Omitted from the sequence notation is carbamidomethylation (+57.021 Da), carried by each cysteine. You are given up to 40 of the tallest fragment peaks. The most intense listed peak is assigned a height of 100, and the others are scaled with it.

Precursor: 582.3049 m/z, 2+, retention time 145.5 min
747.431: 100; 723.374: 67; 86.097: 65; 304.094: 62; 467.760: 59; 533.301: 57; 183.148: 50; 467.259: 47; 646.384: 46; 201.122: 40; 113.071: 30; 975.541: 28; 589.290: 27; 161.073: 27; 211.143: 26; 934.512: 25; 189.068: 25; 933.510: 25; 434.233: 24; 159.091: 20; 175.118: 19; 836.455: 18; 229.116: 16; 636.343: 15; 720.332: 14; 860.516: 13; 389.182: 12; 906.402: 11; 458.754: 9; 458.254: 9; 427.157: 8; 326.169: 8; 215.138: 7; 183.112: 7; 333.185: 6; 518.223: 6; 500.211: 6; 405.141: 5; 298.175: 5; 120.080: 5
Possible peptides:
1) GMDITIVTSAR (99%)
Modified residues: none; Molecular formula: C48H86N14O17S; Theoretical neutral mass: 1162.6016 Da; Precursor mass error: -5.5 ppm; Cleavages seen: 8 of 10; Precursor neutral mass: 1162.595 Da; Residues the ladder does not order: G1-M2, S9-A10
Peak annotations: 86.097 is immonium L/I, 161.073 is a2, 175.118 is y1, 183.112 is int(VT-18), 189.068 is b2, 201.122 is int(VT), 215.138 is int(IT), 229.116 is int(DI), 304.094 is b3, 333.185 is y3, 434.233 is y4, 500.211 is b5-18, 518.223 is b5, 533.301 is y5, 646.384 is y6, 747.431 is y7, 860.516 is y8, 975.541 is y9

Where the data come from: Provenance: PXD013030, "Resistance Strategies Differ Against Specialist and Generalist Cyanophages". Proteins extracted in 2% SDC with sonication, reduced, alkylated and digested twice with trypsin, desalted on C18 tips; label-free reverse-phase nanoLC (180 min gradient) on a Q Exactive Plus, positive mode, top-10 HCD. Protein cleavage by trypsin. For these spectra the fragmentation method was HCD.